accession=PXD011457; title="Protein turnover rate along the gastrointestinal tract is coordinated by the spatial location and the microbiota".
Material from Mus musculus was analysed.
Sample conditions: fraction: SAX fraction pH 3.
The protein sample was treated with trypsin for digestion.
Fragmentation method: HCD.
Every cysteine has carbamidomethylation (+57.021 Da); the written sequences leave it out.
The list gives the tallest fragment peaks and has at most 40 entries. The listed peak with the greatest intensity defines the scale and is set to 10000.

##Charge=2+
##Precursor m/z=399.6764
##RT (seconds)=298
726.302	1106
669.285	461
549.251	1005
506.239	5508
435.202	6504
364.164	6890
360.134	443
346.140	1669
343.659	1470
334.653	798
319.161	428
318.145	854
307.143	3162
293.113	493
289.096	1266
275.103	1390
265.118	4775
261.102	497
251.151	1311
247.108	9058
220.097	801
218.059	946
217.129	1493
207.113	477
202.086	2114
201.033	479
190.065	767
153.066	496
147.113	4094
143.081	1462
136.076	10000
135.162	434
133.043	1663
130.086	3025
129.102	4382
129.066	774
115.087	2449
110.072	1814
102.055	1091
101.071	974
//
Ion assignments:
- y1+ +K, 147.11
- y2+ +C, 307.14
- y3+ +G, 364.16
- y4+ +A, 435.20
- y5+ +A, 506.24
- b2+ +EY, 293.11
- y1-H2O+, 129.10
- y1-NH3+, 130.09
- b2-H2O+, 275.10
- b3-H2O+, 346.14
- a1+, 102.06
- a2+, 265.12
- AG-CO internal, 101.07
- AA-CO internal, 115.09
- AG internal, 129.07
- AA internal, 143.08
- GC-CO internal, 190.07
- GC internal, 218.06
- AGC internal, 289.10
- AAGC internal, 360.13
- C(cam) immonium, 133.04
- Y immonium, 136.08
Interpretation: EYAAGCK - 99%
Formula: C33H51N9O12S
Theoretical neutral mass: 797.3378 Da
Order taken from the database: E1-Y2